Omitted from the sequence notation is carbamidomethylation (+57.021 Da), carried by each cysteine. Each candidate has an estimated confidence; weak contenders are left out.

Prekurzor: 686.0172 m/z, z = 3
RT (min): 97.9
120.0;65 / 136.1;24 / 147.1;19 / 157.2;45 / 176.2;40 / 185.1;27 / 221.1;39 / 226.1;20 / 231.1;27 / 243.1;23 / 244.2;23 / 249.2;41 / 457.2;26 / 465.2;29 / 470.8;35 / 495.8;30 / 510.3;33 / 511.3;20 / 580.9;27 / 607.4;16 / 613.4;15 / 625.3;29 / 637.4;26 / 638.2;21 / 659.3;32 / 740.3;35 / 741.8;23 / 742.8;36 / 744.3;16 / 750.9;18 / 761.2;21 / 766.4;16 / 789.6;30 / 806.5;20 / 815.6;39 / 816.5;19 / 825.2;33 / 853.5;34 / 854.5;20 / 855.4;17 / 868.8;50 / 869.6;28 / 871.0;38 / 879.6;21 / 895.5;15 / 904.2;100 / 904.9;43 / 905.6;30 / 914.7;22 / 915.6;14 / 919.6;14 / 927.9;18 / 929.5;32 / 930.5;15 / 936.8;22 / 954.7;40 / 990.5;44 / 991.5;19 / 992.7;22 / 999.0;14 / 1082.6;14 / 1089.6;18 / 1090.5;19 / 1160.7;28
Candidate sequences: {"ALNQEQVIAVHIDN(+0.98)GFMR": "probable"}
Mass error: +4.4 ppm
Explained intensity: 37%
Protein: GMP synthase [glutamine-hydrolyzing] (GMPS, P49915)
Organism: Homo sapiens
Observed mass: 2055.030 Da
Order not shown by the fragments: A1-L2, N3-Q4, Q6-V7, G15-R18
Peak labels:
- imm(F), 120.0
- a2 or y1-H2O, 157.2
- b2, 185.1
- y8²⁺, 495.8
- y4, 510.3
- y10²⁺, 580.9
- y5-H2O, 607.4
- y5, 625.3
- y11²⁺, 637.4
- b12²⁺, 659.3
- y6, 740.3
- y13²⁺, 750.9
- b7-NH3, 766.4
- y14-H2O²⁺, 806.5
- y14²⁺, 815.6
- y7, 853.5
- y7 iso1, 854.5
- y15²⁺ or b8-NH3, 879.6
- y16²⁺, 936.8
- y8, 990.5
- y8 iso1, 991.5
- y9, 1089.6
- y10, 1160.7

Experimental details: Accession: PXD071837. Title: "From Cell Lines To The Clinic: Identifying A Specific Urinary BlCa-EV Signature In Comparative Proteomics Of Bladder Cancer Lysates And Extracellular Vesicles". Species of origin: Homo sapiens. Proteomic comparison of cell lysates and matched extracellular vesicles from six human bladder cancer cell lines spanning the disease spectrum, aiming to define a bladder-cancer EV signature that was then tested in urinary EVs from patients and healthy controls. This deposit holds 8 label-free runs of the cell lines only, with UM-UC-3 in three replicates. Protein digestion was performed with trypsin. Recorded with HCD fragmentation (instrument: Orbitrap Eclipse). The fragment scans are low resolution (about ±0.5 m/z).